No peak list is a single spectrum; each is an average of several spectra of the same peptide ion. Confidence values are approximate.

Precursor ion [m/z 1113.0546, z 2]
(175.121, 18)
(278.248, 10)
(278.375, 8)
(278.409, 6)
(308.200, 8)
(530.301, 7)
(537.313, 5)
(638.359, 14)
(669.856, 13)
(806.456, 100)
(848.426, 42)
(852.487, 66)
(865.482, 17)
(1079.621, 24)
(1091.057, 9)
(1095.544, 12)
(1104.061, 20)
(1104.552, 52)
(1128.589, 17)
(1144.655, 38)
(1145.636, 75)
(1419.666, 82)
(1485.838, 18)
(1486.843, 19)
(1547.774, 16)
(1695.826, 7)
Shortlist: {"VLSTEMPERNFDYLLNQR": "90%"}
PTMs: none; Chemical formula: C97H153N27O31S; Calculated mass: 2224.0947 Da; Backbone bonds with an ion: 5 of 17; Species: Escherichia coli; Residues the ladder does not order: V1-E5, M6-E8, R9-D12, Y13-L14, L15-Q17
Annotation: 175.121 -> y1 | 806.456 -> y6 | 669.856 -> y10++ | 530.301 -> b5 | 1419.666 -> b12 | 1695.826 -> b14 | 848.426 -> b14++ | 1547.774 -> y12-NH3 | 1104.061 -> parent-H2O++ | 1104.552 -> parent-NH3++

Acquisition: The sample originates from Escherichia coli. Ion dissociation was performed by HCD.